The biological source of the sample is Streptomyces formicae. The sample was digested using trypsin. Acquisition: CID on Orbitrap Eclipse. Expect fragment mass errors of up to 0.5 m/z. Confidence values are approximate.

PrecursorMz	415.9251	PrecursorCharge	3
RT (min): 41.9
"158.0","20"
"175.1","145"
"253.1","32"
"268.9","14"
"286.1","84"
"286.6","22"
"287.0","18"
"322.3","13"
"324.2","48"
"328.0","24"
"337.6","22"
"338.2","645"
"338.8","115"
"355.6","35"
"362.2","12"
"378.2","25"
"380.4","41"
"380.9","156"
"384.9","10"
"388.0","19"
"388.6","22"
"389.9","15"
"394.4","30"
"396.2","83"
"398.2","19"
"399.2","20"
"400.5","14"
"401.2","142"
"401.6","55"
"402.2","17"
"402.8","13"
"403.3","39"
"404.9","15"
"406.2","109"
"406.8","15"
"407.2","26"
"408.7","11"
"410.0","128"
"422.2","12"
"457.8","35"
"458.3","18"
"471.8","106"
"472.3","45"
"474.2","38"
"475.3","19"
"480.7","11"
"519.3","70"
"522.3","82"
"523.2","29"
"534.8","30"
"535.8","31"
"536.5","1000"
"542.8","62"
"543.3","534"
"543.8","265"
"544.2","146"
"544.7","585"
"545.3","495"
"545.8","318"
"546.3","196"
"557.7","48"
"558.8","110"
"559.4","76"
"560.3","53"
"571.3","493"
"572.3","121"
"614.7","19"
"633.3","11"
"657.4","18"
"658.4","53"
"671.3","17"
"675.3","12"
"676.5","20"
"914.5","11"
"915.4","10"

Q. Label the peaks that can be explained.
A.
175.1,y1
286.1,y5^2 or y2-H2O
338.2,b3^2
403.3,y3
406.2,b1
410.0,precursor-H2O^3
471.8,b6^2
474.2,y4
519.3,b2
536.5,b7^2
571.3,y5
572.3,y5+i
658.4,b3-NH3

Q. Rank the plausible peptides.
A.
1) [TMTpro]-TLRPAVER	99%

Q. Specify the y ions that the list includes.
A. y1, y3, y4 and y5.

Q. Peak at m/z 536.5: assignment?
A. m/z 536.5 is due to b7^2, that is, the first 7 residues (TLRPAVE), charge 2+.

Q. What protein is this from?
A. EAL domain-containing protein (J4032_31120, A0ABY3WUT5), residues 381 to 388; it is shared, with other genes numbering 1.

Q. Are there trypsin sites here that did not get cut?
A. Missed sites: 0.